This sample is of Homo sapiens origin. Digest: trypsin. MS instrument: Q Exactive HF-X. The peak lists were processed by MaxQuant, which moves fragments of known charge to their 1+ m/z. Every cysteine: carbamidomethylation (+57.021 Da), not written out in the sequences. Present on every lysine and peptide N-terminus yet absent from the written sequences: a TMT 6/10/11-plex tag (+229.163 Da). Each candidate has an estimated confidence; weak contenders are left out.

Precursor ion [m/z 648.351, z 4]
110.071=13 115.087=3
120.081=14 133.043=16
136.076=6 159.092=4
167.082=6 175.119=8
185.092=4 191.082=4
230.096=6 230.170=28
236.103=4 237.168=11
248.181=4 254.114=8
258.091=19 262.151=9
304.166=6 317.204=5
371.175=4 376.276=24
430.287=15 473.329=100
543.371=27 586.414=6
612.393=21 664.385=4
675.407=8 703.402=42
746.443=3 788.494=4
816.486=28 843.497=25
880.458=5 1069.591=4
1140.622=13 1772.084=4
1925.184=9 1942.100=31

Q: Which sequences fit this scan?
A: SLLCLPSSISCAQTPCIPK
Confidence in the match: confident, 99%

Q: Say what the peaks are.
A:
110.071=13 [unknown] 115.087=3 [unknown]
120.081=14 [unknown] 133.043=16 [imm C(cam)]
136.076=6 [unknown] 159.092=4 [unknown]
167.082=6 [internal-PS-H2O] 175.119=8 [unknown]
185.092=4 [internal-PS] 191.082=4 [unknown]
230.096=6 [internal-PC-CO] 230.170=28 [whole tag]
236.103=4 [unknown] 237.168=11 [y2++]
248.181=4 [unknown] 254.114=8 [unknown]
258.091=19 [internal-PC] 262.151=9 [unknown]
304.166=6 [unknown] 317.204=5 [b1]
371.175=4 [internal-CLP] 376.276=24 [y1]
430.287=15 [b2] 473.329=100 [y2]
543.371=27 [b3] 586.414=6 [y3]
612.393=21 [unknown] 664.385=4 [unknown]
675.407=8 [a4] 703.402=42 [b4]
746.443=3 [y4] 788.494=4 [a5]
816.486=28 [b5] 843.497=25 [y5]
880.458=5 [unknown] 1069.591=4 [b8-H2O]
1140.622=13 [unknown] 1772.084=4 [unknown]
1925.184=9 [unknown] 1942.100=31 [unknown]

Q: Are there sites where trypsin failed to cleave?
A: Missed sites: 0.

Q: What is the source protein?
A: Pro-interleukin-16 (IL16, Q14005), residues 1001 to 1019.

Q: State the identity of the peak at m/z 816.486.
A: Assignment for m/z 816.486: b5, i.e. the first 5 residues (SLLCL), charge 1+.

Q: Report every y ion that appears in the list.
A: y1, y2, y3, y4 and y5.